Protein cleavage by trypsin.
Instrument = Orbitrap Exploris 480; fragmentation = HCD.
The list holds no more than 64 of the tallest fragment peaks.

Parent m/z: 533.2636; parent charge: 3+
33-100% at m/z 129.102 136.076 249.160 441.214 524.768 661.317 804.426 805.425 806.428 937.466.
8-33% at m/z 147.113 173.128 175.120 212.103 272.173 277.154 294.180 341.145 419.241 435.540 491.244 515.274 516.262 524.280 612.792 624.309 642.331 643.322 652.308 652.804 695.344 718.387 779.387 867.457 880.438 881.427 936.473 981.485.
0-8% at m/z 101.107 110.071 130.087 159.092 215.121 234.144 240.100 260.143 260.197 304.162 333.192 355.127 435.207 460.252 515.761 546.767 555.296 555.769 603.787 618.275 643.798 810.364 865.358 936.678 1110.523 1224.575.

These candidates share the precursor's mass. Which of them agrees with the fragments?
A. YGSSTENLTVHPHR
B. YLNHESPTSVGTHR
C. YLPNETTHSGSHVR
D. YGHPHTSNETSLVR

The answer is C. For the b and y ions, the match counts are 2 for A, 4 for B, 13 for C and 1 for D.

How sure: almost certain, 99%
Peak identities:
y1 +R 175.120
y5 555.296
y6 +S 642.331
y7 +H 779.387
y8 +T 880.438
y9 +T 981.485
y9^2 491.244
y10 +E 1110.523
y10^2 555.769
y11 +N 1224.575
y11^2 612.792
y12^2 +P 661.317
y12^3 441.214
b2 +YL 277.154
y10-H2O^2 546.767
y11-H2O^2 603.787
y12-H2O^2 652.308
y12-NH3^2 652.804
a2 249.160
internal PNE 341.145
imm. H 110.071
imm. Y 136.076